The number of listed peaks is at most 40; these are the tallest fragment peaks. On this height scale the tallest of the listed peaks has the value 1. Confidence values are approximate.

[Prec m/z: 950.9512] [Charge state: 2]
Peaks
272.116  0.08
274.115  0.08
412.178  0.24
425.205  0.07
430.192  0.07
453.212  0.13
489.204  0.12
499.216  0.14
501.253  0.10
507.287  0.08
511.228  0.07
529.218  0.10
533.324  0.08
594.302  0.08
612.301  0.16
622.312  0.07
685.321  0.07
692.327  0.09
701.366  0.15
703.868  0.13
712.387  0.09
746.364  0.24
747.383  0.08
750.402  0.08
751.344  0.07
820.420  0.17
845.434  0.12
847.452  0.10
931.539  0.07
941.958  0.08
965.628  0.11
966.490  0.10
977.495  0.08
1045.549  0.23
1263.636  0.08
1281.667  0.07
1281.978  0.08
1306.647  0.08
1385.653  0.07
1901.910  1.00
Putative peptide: SPSASSLSSMSSVASSVSSR
Reliability: low, 60%
Alternative assignments: none of these - low, 40%
Neutral mass: 1899.888 Da
Peaks accounted for:
m/z 412.18: b5-H2O
m/z 612.30: b7-H2O
m/z 499.22: b6-H2O
m/z 966.49: y10
m/z 941.96: parent-H2O 2+
m/z 430.19: b5
m/z 622.31: y6

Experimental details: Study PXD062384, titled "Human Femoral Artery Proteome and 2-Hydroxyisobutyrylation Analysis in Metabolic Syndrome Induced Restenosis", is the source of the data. The biological material was derived from Homo sapiens. The enzyme used for digestion was trypsin. The peptides were measured on timsTOF Pro. Fragment peaks have been charge-reduced to 1+ wherever their charge could be determined.